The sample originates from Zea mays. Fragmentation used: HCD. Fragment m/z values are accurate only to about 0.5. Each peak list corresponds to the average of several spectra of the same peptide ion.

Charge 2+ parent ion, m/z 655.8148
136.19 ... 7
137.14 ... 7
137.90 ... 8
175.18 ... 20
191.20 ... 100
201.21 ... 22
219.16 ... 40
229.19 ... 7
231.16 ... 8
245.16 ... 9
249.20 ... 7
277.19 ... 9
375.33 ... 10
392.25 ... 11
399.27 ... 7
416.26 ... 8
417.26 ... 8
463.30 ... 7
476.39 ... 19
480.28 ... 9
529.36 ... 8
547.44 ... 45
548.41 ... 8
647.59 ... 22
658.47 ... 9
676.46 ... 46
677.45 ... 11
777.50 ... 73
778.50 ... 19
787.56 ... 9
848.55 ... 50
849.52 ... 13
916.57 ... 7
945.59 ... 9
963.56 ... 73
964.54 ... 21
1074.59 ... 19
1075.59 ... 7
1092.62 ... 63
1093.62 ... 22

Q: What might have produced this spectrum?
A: AFEDATEATTVR
Match probability: 99%
Next best: none

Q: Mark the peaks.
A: 191.20 = a2 | 963.56 = y9 | 777.50 = y7 | 1092.62 = y10 | 848.55 = y8 | 676.46 = y6 | 547.44 = y5 | 219.16 = b2 | 201.21 = b2-H2O | 1093.62 = y10 isotope | 964.54 = y9 isotope | 175.18 = y1 | 778.50 = y7 isotope | 1074.59 = y10-H2O | 476.39 = y4 | 849.52 = y8 isotope | 677.45 = y6 isotope | 375.33 = y3 | 658.47 = y6-H2O | 945.59 = y9-H2O | 529.36 = y5-H2O | 548.41 = y5 isotope | 463.30 = b4

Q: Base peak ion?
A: m/z 191.20 is due to a2, that is, the first 2 residues (AF), charge 1+, minus CO.